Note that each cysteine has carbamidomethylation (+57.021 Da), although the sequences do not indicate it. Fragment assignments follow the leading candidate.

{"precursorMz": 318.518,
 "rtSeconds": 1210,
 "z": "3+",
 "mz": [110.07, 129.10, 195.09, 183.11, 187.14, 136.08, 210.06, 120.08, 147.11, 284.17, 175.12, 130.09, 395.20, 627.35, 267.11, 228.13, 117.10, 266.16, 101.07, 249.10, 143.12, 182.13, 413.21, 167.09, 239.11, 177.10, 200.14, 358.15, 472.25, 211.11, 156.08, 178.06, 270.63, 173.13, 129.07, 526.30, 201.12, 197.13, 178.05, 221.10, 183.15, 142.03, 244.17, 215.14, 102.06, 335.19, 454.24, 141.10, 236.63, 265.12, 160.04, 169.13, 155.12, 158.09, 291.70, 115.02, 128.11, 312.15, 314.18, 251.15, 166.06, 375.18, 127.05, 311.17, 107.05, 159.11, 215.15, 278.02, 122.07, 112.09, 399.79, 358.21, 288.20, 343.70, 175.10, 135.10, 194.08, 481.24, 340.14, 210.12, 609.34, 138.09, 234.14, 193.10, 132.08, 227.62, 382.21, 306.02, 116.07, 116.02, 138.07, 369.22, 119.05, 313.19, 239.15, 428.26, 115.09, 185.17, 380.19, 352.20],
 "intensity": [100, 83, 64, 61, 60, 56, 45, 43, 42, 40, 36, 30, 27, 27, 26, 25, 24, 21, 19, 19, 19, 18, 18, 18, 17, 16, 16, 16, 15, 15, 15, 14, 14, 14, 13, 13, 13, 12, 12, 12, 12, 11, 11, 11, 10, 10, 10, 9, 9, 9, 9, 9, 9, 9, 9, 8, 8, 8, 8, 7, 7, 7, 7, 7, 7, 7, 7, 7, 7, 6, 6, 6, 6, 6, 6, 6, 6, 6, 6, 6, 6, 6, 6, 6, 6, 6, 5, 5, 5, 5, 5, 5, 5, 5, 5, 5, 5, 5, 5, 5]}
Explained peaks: y1 at 147.11, y2 at 284.17, y3 at 413.21, y4 at 526.30, y5 at 627.35, y5++ at 314.18, b2 at 228.13, y1-H2O at 129.10, y1-NH3 at 130.09, y2-H2O at 266.16, y3-H2O at 395.20, y5-H2O at 609.34, b2-H2O at 210.12, b2-NH3 at 211.11, a2 at 200.14, internal LEH at 380.19, internal TLEH at 481.24, immonium Q at 101.07, immonium E at 102.06, immonium H at 110.07
Putative peptide: VQVTLEHK
Chance of being right: 0.50
Other contenders: VQVTIEHK (0.50)

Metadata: Derived from Macrostomum lignano. Experimental condition: strain: DV1; material: adhesive footprints. The digestion used trypsin. Fragmentation: HCD; instrument: Q Exactive.